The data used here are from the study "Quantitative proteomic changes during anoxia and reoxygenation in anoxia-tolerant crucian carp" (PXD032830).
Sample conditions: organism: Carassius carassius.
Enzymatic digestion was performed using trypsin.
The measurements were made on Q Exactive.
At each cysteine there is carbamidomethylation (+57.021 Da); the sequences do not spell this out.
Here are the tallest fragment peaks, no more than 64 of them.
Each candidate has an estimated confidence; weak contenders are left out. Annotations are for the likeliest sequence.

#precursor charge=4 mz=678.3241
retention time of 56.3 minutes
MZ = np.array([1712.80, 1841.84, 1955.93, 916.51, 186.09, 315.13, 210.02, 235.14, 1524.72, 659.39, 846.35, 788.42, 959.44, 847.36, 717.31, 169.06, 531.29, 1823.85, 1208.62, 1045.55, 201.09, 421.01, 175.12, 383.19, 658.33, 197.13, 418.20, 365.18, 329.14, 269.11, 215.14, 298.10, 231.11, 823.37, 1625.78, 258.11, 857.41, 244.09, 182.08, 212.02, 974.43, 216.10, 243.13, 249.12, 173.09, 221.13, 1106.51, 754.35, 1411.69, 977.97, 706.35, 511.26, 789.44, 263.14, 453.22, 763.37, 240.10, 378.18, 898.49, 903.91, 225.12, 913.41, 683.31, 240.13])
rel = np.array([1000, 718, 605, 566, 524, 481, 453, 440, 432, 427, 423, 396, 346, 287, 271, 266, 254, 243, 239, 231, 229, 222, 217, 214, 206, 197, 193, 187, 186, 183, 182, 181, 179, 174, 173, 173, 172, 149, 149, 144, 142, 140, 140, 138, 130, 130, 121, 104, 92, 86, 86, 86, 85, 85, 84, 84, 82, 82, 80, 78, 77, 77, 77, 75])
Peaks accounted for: 169.06 b2-NH3; 173.09 int AE-CO; 175.12 y1; 186.09 b2; 201.09 int AE; 215.14 int EI-CO; 216.10 int TN; 225.12 int EI-H2O; 240.10 int EQ-H2O; 243.13 int EI; 244.09 int NE; 258.11 int EQ; 298.10 b3-NH3; 315.13 b3; 329.14 int AEQ; 418.20 y3; 531.29 y4; 659.39 y5; 754.35 y12-NH3++; 788.42 y6; 916.51 y7; 977.97 y16++; 1045.55 y8; 1106.51 y18++; 1208.62 y9; 1524.72 y12; 1625.78 y13; 1712.80 y14; 1823.85 y15-H2O; 1841.84 y15
Best candidate: ANEIAEQLESTNSDYEKEKLNER
Posterior probability: 99%
PTMs: none; Calculated monoisotopic mass: 2709.2729 Da; Precursor mass error: -2.1 ppm; Share of listed intensity explained: 57%; Neutral mass: 2709.267 Da; Order not fixed by the main ion series: A1-N2, I4-A5, E6-Q7, N12-D14, N21-E22